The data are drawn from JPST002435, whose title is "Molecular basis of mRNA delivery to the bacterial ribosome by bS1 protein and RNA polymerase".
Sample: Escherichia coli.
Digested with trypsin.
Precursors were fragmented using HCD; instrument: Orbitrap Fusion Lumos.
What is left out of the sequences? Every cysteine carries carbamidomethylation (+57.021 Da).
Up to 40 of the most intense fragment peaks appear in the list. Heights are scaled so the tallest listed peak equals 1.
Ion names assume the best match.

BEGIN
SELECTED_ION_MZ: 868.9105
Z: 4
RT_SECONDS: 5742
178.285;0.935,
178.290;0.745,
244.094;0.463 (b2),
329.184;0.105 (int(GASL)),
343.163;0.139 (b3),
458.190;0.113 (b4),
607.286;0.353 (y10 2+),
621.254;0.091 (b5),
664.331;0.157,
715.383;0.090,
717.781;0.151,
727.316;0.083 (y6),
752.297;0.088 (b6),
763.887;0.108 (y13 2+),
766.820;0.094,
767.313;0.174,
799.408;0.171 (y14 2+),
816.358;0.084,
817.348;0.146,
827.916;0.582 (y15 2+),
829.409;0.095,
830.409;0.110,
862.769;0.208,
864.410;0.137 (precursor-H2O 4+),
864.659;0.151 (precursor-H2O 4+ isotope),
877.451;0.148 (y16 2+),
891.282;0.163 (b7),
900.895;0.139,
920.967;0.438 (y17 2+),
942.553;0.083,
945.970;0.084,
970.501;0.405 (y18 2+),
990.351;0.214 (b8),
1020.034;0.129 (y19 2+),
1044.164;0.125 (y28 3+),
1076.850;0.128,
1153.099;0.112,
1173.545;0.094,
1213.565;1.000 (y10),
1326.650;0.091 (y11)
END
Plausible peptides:
1. DQVDYMDVSTQQVVSVGASLIPFLEHDDANR + an aluminium ion in place of three protons (+23.958 Da) (site open)	fairly high
Source protein: DNA-directed RNA polymerase subunit beta (rpoB, P0A8V4)
Location: 648-678
Measured neutral mass: 3471.613 Da